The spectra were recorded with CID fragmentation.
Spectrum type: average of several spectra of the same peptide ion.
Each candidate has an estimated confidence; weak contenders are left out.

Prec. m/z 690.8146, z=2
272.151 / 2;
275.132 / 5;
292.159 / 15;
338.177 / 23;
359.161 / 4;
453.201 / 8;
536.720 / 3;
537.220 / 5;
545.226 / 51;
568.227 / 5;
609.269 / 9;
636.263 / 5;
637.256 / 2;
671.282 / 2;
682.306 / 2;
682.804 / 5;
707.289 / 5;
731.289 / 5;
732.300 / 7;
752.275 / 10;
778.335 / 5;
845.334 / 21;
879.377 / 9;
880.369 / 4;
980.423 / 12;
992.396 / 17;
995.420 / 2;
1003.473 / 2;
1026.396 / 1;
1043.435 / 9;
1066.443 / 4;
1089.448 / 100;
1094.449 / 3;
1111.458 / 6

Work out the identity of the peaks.
338.177 y2 +YR | 453.201 y3 +D | 568.227 y4 +D | 731.289 y5 +Y | 845.334 y6 +N | 992.396 y7 +F | 1089.448 y8 +P | 545.226 y8^2 | 609.269 y9^2 +K | 292.159 b2 +YK | 1043.435 b8 | 536.720 y8-NH3^2 | 275.132 b2-NH3 | 1026.396 b8-NH3 | 359.161 internal-PFN | 637.256 internal-PFNYD | 752.275 internal-PFNYDD

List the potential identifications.
* YKPFNYDDYR (99%)